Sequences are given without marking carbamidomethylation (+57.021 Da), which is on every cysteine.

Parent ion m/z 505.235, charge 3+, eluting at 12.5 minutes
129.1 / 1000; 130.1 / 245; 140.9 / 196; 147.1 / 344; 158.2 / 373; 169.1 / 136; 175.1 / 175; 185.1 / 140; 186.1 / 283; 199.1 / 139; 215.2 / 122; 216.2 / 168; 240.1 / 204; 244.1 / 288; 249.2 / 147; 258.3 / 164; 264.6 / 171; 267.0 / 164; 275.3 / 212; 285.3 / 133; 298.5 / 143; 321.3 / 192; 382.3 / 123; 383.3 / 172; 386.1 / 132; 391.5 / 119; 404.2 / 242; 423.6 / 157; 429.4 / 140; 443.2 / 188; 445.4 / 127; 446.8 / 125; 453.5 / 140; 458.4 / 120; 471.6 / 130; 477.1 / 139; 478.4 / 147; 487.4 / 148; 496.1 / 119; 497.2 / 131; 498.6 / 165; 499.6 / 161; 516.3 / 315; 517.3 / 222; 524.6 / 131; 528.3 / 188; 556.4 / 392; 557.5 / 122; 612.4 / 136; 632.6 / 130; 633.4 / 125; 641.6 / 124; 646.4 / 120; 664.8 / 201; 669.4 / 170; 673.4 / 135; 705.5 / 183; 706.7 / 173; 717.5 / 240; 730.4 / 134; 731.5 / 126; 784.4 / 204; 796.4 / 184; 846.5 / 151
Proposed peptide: NADTM(+15.99)TM(+15.99)AEIEKK - 99%
Modifications: oxidation on M5 and oxidation on M7; Formula: C60H104N16O25S2; Monoisotopic mass: 1512.6800 Da; Bonds covered: 7 of 12; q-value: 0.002; Observed mass: 1512.683 Da
Peak identities: 129.1 = y1-H2O, 147.1 = y1, 158.2 = a2, 169.1 = b2-NH3, 186.1 = b2, 275.3 = y2, 404.2 = y3, 517.3 = y4, 646.4 = y5, 664.8 = y11^2+, 717.5 = y6

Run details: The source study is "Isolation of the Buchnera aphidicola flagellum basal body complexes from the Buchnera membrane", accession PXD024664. organism=Buchnera aphidicola str. APS (Acyrthosiphon pisum). Sample conditions: strain: APS (symbiont of Acyrthosiphon pisum); material: Buchnera cells isolated from pea aphids; host: Acyrthosiphon pisum line LSR1, 4th instar. Protein digestion was performed with trypsin. Instrument used: Orbitrap Fusion. Low-resolution MS/MS; allow 0.5 m/z on fragment masses.